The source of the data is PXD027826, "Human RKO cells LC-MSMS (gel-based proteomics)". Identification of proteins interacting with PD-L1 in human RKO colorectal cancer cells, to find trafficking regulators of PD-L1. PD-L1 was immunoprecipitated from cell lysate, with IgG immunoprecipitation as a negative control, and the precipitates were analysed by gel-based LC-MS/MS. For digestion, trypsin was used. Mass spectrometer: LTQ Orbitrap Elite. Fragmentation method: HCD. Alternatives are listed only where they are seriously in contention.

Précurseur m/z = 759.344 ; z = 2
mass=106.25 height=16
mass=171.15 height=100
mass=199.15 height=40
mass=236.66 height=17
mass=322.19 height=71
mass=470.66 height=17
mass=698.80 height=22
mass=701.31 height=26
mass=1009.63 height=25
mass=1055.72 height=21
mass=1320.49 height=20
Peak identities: {"y2 +FR": 322.19, "y5 +TYD": 701.31, "b2 +VV": 199.15, "a2": 171.15}
Peptide call: VVEGTDTDTYDFR
How sure: 0.90
Chemical formula: C65H96N16O26
Share of listed intensity explained: 63%
Bonds covered: 3 of 12
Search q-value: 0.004
Order not shown by the fragments: E3-D8, T9-D11, F12-R13